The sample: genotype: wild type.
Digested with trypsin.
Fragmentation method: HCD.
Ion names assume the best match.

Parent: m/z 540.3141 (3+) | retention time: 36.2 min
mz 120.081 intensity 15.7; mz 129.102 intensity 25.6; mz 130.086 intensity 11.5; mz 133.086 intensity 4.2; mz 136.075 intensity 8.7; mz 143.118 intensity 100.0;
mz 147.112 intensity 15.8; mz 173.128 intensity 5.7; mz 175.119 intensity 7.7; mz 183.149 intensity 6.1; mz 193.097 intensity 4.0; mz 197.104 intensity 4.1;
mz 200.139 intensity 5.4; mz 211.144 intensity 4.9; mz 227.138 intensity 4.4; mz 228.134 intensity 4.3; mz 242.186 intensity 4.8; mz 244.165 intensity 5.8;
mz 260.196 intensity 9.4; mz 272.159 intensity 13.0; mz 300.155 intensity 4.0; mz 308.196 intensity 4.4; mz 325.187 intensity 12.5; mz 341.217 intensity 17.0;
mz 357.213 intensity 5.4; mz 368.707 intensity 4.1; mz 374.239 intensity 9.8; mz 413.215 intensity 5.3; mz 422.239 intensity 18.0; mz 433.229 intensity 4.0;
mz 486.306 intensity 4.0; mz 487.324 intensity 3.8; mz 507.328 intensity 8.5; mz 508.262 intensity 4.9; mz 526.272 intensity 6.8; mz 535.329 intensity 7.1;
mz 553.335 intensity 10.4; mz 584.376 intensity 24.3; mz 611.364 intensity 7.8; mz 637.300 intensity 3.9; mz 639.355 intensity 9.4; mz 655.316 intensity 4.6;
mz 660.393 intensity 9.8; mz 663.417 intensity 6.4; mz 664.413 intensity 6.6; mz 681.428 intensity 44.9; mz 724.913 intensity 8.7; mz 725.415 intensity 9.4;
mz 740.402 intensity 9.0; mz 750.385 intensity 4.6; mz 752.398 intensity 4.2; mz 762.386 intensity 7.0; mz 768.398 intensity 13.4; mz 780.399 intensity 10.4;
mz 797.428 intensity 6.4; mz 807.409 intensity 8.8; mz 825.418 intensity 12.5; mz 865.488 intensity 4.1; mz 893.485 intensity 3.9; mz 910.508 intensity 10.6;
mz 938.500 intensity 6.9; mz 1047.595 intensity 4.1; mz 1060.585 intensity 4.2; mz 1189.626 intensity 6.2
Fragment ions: 147.112 y1 +K, 260.196 y2 +L, 374.239 y3 +N, 487.324 y4 +L, 244.165 y4(2+), 584.376 y5 +P, 681.428 y6 +P, 341.217 y6(2+), 660.393 y13(2+), 724.913 y14(2+) +E, 300.155 b2 +[+57.0215]-IE, 825.418 b8, 413.215 b8(2+), 938.500 b9 +L, 129.102 y1-18, 130.086 y1-17, 242.186 y2-18, 357.213 y3-17, 807.409 b8-18, 143.118 a1, 272.159 a2, 797.428 a8, 910.508 a9, 183.149 internal LP-28, 200.139 internal LN-28, 211.144 internal LP, 228.134 internal LN, 308.196 internal LPP, 325.187 internal PLN, 422.239 internal PPLN, 725.415 y14(2+) 13C
Assignment: [+57.0215]-IEGRPGASLPPLNLK
Chance of being right: 80%
Neutral mass: 1617.920 Da